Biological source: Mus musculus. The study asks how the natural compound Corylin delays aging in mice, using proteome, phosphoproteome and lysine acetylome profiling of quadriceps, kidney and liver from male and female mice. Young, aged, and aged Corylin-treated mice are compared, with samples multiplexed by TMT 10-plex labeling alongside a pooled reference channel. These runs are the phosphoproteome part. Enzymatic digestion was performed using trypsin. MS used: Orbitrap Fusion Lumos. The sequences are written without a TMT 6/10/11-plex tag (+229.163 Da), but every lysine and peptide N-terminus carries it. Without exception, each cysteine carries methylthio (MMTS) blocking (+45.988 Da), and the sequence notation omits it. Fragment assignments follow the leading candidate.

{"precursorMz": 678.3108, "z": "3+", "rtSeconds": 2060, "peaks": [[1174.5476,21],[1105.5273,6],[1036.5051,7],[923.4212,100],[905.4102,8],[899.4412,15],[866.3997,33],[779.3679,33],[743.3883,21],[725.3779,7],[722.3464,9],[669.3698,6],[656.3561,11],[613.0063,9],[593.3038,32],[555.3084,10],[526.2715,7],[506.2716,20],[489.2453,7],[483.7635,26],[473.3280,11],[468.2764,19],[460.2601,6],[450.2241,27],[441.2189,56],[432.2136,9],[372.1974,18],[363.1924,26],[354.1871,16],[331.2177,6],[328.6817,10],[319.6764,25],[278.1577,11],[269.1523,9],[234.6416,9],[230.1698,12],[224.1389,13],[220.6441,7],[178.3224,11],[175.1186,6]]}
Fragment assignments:
175.1186,y1
506.2716,y4
593.3038,y5
722.3464,y6
779.3679,y7
866.3997,y8
923.4212,y9
1036.5051,y10
331.2177,b1
468.2764,b2
234.6416,b2++
555.3084,b3
278.1577,b3++
656.3561,b4
328.6817,b4++
743.3883,b5
372.1974,b5++
489.2453,y4-NH3
905.4102,y9-H2O
1105.5273,y11-H3PO4
269.1523,b3-H2O++
319.6764,b4-H2O++
725.3779,b5-H2O
363.1924,b5-H2O++
899.4412,b7-H3PO4
450.2241,b7-H3PO4++
230.1698,tag ion
Sequences that fit:
1) THSTSSS(ph)IGSGESPFSR [highly likely, 90%]
2) THSTSS(ph)SIGSGESPFSR [less likely, 5%]
The site of the modification is ambiguous.
PTMs: phosphorylation on S7
Error: +0.2 ppm
Matched intensity: 72%
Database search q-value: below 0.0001
Protein match: Protein NDRG3 (Ndrg3, Q9QYF9)
Protein positions: 329-345
Taxon: Mus musculus
Observed mass: 2031.911 Da
Residues the ladder does not order: S6-S7, P14-S16